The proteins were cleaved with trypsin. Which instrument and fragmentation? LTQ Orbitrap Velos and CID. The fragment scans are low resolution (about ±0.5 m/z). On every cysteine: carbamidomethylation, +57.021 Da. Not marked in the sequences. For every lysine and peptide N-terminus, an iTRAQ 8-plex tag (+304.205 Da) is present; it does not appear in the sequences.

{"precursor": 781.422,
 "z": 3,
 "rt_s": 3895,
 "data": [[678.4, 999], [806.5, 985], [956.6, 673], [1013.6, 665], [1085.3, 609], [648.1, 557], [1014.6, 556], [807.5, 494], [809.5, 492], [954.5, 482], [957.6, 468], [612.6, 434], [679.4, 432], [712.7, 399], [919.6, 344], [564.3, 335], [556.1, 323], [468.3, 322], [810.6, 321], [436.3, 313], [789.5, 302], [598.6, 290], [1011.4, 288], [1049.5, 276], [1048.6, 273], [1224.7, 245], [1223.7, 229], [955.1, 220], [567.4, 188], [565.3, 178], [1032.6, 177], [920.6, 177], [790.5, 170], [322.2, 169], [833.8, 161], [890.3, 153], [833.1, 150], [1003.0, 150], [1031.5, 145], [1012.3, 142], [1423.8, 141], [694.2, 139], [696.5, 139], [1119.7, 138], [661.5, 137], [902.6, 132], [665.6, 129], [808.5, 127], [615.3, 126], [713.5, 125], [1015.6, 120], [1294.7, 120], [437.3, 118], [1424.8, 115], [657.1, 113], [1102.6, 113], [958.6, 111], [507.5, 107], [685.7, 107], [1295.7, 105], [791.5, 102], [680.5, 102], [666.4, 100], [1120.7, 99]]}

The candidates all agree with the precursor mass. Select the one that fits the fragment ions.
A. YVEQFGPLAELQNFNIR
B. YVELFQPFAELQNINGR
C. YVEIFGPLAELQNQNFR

Answer: C (YVEIFGPLAELQNQNFR). The b and y ions that match come to 4 for A, 8 for B and 19 for C.

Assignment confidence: near certain
Fragment assignments: y2 at 322.2, y3 at 436.3, y3 isotope at 437.3, b1 at 468.3, b6 2+ at 507.5, y4 at 564.3, b2 at 567.4, b8 2+ at 612.6, b9 2+ at 648.1, y11 2+ at 665.6, y5 at 678.4, y5 isotope at 679.4, y12 2+ at 694.2, b3 at 696.5, b10 2+ at 712.7, y6-NH3 at 789.5, y6-NH3 isotope at 790.5, y6 at 806.5, y6 isotope at 807.5, b4 at 809.5, b4 isotope at 810.6, b12 2+ at 833.1, b13 2+ at 890.3, y7 at 919.6, y7 isotope at 920.6, b14 2+ at 954.5, b5 at 956.6, b5 isotope at 957.6, b6 at 1013.6, y8-NH3 at 1031.5, y8 at 1048.6, y9-NH3 at 1102.6, y9 at 1119.7, y9 isotope at 1120.7, b8 at 1223.7, b9 at 1294.7, b9 isotope at 1295.7, b10 at 1423.8, b10 isotope at 1424.8